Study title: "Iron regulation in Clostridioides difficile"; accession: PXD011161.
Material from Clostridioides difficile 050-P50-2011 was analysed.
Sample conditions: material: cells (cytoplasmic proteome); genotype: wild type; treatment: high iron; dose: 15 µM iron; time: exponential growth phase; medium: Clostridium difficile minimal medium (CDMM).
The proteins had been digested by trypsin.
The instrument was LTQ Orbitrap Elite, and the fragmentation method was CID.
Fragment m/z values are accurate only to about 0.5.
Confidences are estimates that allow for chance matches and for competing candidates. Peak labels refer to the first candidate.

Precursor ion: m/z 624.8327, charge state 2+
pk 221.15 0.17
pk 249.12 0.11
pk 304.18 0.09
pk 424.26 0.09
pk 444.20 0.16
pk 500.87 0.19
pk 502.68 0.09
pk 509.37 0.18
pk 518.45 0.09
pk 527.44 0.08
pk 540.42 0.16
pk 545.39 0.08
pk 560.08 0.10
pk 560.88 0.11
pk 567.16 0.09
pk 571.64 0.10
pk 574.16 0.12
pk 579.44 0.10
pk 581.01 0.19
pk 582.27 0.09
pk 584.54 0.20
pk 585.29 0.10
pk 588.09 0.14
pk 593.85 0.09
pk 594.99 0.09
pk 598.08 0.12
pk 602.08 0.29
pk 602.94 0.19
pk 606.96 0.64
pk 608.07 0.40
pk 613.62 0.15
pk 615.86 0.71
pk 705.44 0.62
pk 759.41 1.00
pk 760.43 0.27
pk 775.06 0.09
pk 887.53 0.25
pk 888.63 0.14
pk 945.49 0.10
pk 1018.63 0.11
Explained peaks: 759.41 y6, 615.86 parent-H2O^2+, 760.43 y6 M+1, 887.53 y7, 500.87 y8^2+, 221.15 a2, 444.20 y7^2+, 888.63 y7 M+1, 249.12 b2, 945.49 b8, 304.18 y2
Best candidate: TFIKPTQEER (confidence 99%)
Error: -0.1 ppm; Share of listed intensity explained: 39%; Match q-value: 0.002; Protein's organism: Clostridioides difficile; Residues the ladder does not order: T1-F2, P5-E8, E9-R10